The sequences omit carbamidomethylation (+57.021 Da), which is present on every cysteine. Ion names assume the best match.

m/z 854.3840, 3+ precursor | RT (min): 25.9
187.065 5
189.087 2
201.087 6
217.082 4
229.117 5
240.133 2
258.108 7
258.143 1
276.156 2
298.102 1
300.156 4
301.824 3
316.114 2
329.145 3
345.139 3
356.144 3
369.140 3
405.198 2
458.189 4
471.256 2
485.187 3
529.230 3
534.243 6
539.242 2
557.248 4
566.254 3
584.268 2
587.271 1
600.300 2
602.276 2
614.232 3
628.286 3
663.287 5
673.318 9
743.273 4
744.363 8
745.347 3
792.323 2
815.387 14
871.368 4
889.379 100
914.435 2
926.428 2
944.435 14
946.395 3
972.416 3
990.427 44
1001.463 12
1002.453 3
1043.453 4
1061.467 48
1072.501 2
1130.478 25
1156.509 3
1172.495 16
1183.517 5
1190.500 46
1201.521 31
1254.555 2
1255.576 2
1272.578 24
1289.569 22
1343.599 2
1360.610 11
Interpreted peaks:
y2: 276.156
y3: 405.198
y4: 534.243
y5: 663.287
y6: 792.323
y7: 889.379
y8: 990.427
y9: 1061.467
y10: 1190.500
y11: 1289.569
y12: 1360.610
b2: 217.082
b3: 345.139
b5: 602.276
b6: 673.318
b7: 744.363
b8: 815.387
b9: 944.435
b10: 1001.463
b11: 1130.478
b12: 1201.521
b13: 1272.578
y2-H2O: 258.143
y7-H2O: 871.368
y8-H2O: 972.416
y9-H2O: 1043.453
y10-H2O: 1172.495
y12-NH3: 1343.599
b5-H2O: 584.268
b9-H2O: 926.428
b11-NH3^2: 557.248
b12-H2O: 1183.517
b13-H2O: 1254.555
b13-NH3^2: 628.286
a2: 189.087
int. EA: 201.087
int. VE: 229.117
int. EQ: 258.108
int. EGE-H2O: 298.102
int. AVE: 300.156
int. EGE: 316.114
int. AAEG: 329.145
int. PEE: 356.144
int. PEEE: 485.187
int. PEEEE: 614.232
int. PEEEEE: 743.273
Proposed peptide: SEQKEAAAEGEAAVEATPEEEEEK
Confidence in the match: 0.99
Mass error: +0.1 ppm | Bond coverage: 20 of 23 | From protein: Hyaluronan/mRNA-binding protein domain-containing protein (SMACR_05296, A0A8S8ZNC7) | Precursor neutral mass: 2560.130 Da

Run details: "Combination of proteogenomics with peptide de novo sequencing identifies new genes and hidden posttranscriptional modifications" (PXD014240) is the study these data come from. Organism: Sordaria macrospora. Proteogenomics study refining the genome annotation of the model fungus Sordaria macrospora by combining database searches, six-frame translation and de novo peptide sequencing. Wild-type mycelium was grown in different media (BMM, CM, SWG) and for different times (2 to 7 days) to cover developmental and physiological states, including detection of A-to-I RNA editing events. Experimental condition: strain: R19027 (wild type); genotype: wild type; genome: PRJNA391581; material: mycelium; time: 7 days; medium: BMM liquid medium; method: trypsin digestion, pH 8. Cleavage enzyme: trypsin.